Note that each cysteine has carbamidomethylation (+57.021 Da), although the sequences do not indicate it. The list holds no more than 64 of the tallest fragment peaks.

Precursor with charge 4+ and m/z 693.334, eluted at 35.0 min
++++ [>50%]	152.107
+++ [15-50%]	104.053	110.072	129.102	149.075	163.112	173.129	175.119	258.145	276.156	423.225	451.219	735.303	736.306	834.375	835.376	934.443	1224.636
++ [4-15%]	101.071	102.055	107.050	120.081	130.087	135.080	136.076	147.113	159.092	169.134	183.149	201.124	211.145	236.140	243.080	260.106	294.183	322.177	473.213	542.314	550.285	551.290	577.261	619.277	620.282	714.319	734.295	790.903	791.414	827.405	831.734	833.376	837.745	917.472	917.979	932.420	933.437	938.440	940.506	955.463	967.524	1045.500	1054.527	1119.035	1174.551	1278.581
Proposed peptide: MQEQYRPEEIESK[Crotonyl]VQLHWDEK
Posterior probability: 0.90
Other candidates: none
PTMs: crotonylation on K13
Elemental formula: C122H184N32O40S
Calculated mass: 2769.3068 Da
Share of listed intensity explained: 32%
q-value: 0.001
Source protein: Leucine--tRNA ligase (leuS, Q8XBN8)
Position in protein: 1-21
Taxon: Escherichia coli
Measured neutral mass: 2769.307 Da
Order taken from the database: M1-Q2, E3-K13, W18-D19
Annotated peaks:
101.071: Imm-Q
102.055: Imm-E
104.053: Imm-M
110.072: Imm-H
129.102: y1-H2O
130.087: y1-NH3
136.076: Imm-Y
147.113: y1
159.092: Imm-W
243.080: b2-NH3
258.145: y2-H2O
260.106: b2
276.156: y2
577.261: y4
714.319: y5
827.405: y6
837.745: y19+++
938.440: y7-NH3
955.463: y7
1054.527: y8

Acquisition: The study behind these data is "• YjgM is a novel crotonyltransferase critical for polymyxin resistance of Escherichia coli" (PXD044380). The analysed material came from Escherichia coli. Recorded for this sample: material: whole-cell protein; genotype: wild type; extract: crotonyl-lysine peptide enrichment. Digestion was done with trypsin. The mass spectrometer used was Q Exactive, with HCD as the fragmentation method.